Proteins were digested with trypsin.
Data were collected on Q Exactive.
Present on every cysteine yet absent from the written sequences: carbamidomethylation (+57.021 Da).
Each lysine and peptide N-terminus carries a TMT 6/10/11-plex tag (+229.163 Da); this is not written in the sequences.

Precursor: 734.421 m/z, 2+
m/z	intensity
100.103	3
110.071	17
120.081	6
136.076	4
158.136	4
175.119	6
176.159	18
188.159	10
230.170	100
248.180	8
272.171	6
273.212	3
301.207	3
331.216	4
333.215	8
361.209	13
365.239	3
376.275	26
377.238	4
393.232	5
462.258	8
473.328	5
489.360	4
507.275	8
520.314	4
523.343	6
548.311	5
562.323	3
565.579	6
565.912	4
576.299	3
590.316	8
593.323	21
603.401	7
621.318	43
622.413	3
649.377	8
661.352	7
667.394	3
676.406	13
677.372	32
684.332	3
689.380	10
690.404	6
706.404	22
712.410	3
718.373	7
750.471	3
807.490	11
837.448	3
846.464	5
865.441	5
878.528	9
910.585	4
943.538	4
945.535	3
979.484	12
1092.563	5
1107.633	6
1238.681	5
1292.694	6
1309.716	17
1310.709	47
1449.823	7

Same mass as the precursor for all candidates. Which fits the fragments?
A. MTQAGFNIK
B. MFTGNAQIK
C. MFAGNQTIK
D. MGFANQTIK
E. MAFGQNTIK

A: MTQAGFNIK. The b and y ion matches total 15 for A, 6 for B, 6 for C, 6 for D and 6 for E.

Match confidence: 99%
Explained peaks: y1+ at 376.28 | y2+ at 489.36 | y3+ at 603.40 | y4+ at 750.47 | y5+ at 807.49 | y6+ at 878.53 | y8+ at 1107.63 | b1+ at 361.21 | b2+ at 462.26 | b3+ at 590.32 | b4+ at 661.35 | b5+ at 718.37 | b6+ at 865.44 | b7+ at 979.48 | b8+ at 1092.56 | a1+ at 333.22 | a3+ at 562.32 | a6+ at 837.45 | immonium F at 120.08 | whole tag at 230.17